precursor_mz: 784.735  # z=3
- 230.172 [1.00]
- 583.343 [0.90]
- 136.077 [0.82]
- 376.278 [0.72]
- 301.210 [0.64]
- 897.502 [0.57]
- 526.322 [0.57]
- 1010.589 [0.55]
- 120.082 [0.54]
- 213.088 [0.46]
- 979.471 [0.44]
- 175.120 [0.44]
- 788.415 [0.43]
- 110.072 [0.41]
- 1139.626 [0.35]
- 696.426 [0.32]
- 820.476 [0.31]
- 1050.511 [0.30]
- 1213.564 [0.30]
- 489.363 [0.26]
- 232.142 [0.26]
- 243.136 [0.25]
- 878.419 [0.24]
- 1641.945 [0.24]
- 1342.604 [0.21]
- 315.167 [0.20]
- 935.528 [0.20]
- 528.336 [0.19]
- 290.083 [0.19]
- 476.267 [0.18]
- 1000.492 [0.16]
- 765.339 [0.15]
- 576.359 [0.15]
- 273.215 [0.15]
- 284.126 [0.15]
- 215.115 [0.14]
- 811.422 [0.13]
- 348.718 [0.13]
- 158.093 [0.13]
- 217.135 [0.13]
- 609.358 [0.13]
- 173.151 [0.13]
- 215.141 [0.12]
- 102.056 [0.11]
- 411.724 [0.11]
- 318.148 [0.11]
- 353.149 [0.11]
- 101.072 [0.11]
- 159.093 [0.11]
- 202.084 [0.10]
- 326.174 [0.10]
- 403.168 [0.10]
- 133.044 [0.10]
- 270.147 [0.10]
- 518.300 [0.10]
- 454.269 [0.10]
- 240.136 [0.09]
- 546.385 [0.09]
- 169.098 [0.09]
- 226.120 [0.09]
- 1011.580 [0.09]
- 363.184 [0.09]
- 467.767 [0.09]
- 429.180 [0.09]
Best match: [+229.1629]-APQGLSNLEYATLC[+57.0215]EIMGR
Posterior probability: 99%
Protein: Acyl-CoA dehydrogenase (H16_A1091, Q0KCN9)
Residues: 74-92
Measured neutral mass: 2351.183 Da
Order taken from the database: P2-Q3, S6-N7, C14-E15
Assigned peaks:
- 230.172 [1.00] (tag ion)
- 583.343 [0.90] (b(4))
- 136.077 [0.82] (Y immonium)
- 376.278 [0.72] (?)
- 301.210 [0.64] (b(1))
- 897.502 [0.57] (b(7))
- 526.322 [0.57] (b(3))
- 1010.589 [0.55] (b(8))
- 120.082 [0.54] (?)
- 213.088 [0.46] (?)
- 979.471 [0.44] (y(8))
- 175.120 [0.44] (y(1))
- 788.415 [0.43] (?)
- 110.072 [0.41] (?)
- 1139.626 [0.35] (b(9))
- 696.426 [0.32] (b(5))
- 820.476 [0.31] (?)
- 1050.511 [0.30] (y(9))
- 1213.564 [0.30] (y(10))
- 489.363 [0.26] (?)
- 232.142 [0.26] (y(2))
- 243.136 [0.25] (LE internal)
- 878.419 [0.24] (y(7))
- 1641.945 [0.24] (?)
- 1342.604 [0.21] (y(11))
- 315.167 [0.20] (LSN internal)
- 935.528 [0.20] (?)
- 528.336 [0.19] (?)
- 290.083 [0.19] (C[+57.0215]E internal)
- 476.267 [0.18] (y(4))
- 1000.492 [0.16] (?)
- 765.339 [0.15] (y(6))
- 576.359 [0.15] (?)
- 273.215 [0.15] (a(1))
- 284.126 [0.15] (?)
- 215.115 [0.14] (y(2)-NH3)
- 811.422 [0.13] (?)
- 348.718 [0.13] (?)
- 158.093 [0.13] (y(1)-NH3)
- 217.135 [0.13] (?)
- 609.358 [0.13] (?)
- 173.151 [0.13] (?)
- 215.141 [0.12] (TL internal)
- 102.056 [0.11] (E immonium)
- 411.724 [0.11] (?)
- 318.148 [0.11] (?)
- 353.149 [0.11] (?)
- 101.072 [0.11] (Q immonium)
- 159.093 [0.11] (?)
- 202.084 [0.10] (SN internal)
- 326.174 [0.10] (?)
- 403.168 [0.10] (LC[+57.0215]E internal)
- 133.044 [0.10] (C(cam) immonium)
- 270.147 [0.10] (?)
- 518.300 [0.10] (?)
- 454.269 [0.10] (?)
- 240.136 [0.09] (?)
- 546.385 [0.09] (?)
- 169.098 [0.09] (?)
- 226.120 [0.09] (PQ internal)
- 1011.580 [0.09] (?)
- 363.184 [0.09] (y(3))
- 467.767 [0.09] (?)
- 429.180 [0.09] (?)

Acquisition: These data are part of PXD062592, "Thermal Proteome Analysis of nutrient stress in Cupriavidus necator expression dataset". Sample source (organism): Cupriavidus necator H16. Digestion: trypsin. Spectrometer: Q Exactive. Peaks come from MaxQuant's processed lists, in which most multiply charged fragments are given as 1+.